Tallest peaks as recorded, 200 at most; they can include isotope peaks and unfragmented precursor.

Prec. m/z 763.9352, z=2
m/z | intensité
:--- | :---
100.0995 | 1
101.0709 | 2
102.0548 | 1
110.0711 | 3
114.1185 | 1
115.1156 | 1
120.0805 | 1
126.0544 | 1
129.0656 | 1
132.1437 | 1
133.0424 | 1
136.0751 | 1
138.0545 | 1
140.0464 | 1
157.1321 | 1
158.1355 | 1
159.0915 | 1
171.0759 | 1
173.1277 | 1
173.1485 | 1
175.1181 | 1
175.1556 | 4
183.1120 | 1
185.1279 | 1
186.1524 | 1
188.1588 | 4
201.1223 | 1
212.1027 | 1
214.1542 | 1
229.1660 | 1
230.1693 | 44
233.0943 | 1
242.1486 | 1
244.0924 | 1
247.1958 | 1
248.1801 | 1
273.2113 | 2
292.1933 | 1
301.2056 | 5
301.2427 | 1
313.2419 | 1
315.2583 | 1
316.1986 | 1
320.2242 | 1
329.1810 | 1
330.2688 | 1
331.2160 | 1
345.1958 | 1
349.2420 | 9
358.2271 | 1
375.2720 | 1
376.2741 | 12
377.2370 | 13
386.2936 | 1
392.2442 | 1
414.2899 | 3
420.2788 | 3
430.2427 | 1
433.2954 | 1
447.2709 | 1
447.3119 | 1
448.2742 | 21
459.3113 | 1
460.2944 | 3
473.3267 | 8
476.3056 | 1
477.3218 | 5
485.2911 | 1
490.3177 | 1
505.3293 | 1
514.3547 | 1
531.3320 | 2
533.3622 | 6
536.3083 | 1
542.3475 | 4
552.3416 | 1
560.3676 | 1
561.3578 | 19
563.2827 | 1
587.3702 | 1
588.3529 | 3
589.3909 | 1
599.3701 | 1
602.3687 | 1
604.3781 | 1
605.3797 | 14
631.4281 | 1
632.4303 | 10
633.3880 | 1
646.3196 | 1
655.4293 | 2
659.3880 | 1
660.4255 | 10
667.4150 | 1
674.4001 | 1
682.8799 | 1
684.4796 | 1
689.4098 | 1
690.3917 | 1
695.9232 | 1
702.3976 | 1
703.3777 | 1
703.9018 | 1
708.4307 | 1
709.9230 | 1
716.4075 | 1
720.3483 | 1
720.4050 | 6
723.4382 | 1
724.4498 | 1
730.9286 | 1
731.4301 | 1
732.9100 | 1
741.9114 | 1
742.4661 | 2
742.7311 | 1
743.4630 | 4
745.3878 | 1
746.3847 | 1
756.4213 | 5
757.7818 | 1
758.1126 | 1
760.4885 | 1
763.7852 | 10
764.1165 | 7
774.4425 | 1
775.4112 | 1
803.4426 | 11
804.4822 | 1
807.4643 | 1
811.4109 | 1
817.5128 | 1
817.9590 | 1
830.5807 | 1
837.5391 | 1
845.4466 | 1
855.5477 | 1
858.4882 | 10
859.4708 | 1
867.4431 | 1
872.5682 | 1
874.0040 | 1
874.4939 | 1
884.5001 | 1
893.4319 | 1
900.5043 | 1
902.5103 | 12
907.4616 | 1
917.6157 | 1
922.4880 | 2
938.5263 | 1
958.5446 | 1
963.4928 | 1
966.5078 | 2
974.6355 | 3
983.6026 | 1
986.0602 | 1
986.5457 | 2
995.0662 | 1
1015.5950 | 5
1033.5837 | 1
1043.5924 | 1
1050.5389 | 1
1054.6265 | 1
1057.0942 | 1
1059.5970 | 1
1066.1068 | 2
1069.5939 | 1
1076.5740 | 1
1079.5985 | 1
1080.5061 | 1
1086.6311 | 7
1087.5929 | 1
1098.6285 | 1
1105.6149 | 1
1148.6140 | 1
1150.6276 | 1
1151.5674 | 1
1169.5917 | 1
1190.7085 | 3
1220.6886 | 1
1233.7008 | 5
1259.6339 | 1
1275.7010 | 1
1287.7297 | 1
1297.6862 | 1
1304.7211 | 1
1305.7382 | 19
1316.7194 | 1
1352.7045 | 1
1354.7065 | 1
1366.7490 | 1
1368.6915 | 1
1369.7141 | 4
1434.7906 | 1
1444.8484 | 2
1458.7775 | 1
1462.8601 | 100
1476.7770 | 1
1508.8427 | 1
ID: (+229.16)-FAIVM(+15.99)DQTK(+229.16)
Estimated probability: 0.99
Alternatives: -
Theoretical neutral mass: 1525.8580 Da
Mass error: -1.4 ppm
Intensity explained: 46%
Backbone bonds with an ion: 8 of 8
Species: Nematostella vectensis
Neutral mass: 1525.856 Da
Annotated peaks: 230.1693 = cleaved tag, 448.2742 = b2, 561.3578 = b3, 605.3797 = y3, 377.2370 = b1, 902.5103 = y6-CH4SO, 376.2741 = y1, 803.4426 = y5-CH4SO, 660.4255 = b4, 858.4882 = b6-CH4SO, 632.4303 = a4, 349.2420 = a1, 1086.6311 = y8-CH4SO, 533.3622 = a3, 720.4050 = y4, 1015.5950 = y7-CH4SO, 477.3218 = y2, 743.4630 = b5-CH4SO, 460.2944 = y2-NH3, 420.2788 = a2, 588.3529 = y3-NH3, 966.5078 = y6, 922.4880 = b6, 101.0709 = immonium Q, 986.5457 = b7-CH4SO, 1087.5929 = b8-CH4SO, 1150.6276 = y8, 867.4431 = y5, 587.3702 = y3-H2O, 459.3113 = y2-H2O, 807.4643 = b5, 120.0805 = immonium F, 1050.5389 = b7, 703.3777 = y4-NH3, 702.3976 = y4-H2O, 1079.5985 = y7

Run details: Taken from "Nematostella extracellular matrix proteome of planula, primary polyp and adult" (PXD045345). Organism of origin: Nematostella vectensis. The study defines the extracellular matrix proteome (matrisome) of the sea anemone Nematostella vectensis and how it changes across life stages. Decellularized mesoglea from planula larvae (3 dpf), primary polyps (10 dpf) and adults was analysed in biological triplicates by TMT9plex quantitative proteomics with high pH fractionation. Conditions of this sample: material: decellularized mesoglea (extracellular matrix). Proteolytic enzyme: trypsin. What were the spectra measured on? Q Exactive.